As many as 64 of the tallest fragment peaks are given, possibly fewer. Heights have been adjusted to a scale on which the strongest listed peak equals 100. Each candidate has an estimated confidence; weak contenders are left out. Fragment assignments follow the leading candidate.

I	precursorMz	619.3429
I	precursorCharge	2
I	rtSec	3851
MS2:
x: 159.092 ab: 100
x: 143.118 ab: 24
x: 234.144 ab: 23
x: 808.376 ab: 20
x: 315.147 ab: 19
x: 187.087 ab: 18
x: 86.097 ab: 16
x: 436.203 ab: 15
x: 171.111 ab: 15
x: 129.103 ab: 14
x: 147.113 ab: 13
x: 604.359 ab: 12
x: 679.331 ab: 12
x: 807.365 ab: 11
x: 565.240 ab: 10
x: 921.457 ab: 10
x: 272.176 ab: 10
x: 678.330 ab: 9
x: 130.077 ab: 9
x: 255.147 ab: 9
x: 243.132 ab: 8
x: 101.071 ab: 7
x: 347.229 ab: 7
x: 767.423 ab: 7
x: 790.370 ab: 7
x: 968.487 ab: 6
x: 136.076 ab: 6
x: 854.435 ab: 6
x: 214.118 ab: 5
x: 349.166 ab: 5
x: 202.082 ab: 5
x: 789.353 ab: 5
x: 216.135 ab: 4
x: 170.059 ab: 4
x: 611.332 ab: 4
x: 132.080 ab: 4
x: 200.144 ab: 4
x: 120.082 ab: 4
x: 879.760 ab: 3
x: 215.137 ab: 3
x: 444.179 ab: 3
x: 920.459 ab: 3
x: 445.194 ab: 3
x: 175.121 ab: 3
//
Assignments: immonium L/I at 86.097; y1-H2O at 129.103; immonium Y at 136.076; a2 at 143.118; y1 at 147.113; b2 at 171.111; y3 at 347.229; y6 at 604.359; y7 at 767.423; y9 at 968.487
Leading candidate: GLVNSYGSISLK
ID confidence: very strong, 98%
Molecular formula: C55H92N14O18
Monoisotopic mass: 1236.6714 Da
Share of listed intensity explained: 25%
Bonds covered: 6 of 11
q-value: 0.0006
Taxon: Streptococcus pneumoniae
Neutral mass: 1236.671 Da
Apparently also in the isolation window: GAWLELESDSK [z=2] - y2 at 234.144; y3 at 349.166; y4 at 436.203; y5 at 565.240; y7 at 807.365

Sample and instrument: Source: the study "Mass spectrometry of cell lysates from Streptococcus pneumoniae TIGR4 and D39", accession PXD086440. Species in the dataset: Streptococcus pneumoniae TIGR4 and Streptococcus pneumoniae D39. Experimental condition: strain: TIGR4; genotype: wild type; material: cell lysate; extract: size-exclusion fractions 4-5, >10 kDa, SDS-PAGE band. Digestion of the proteins employed trypsin. Tandem mass spectra were obtained on Q Exactive HF.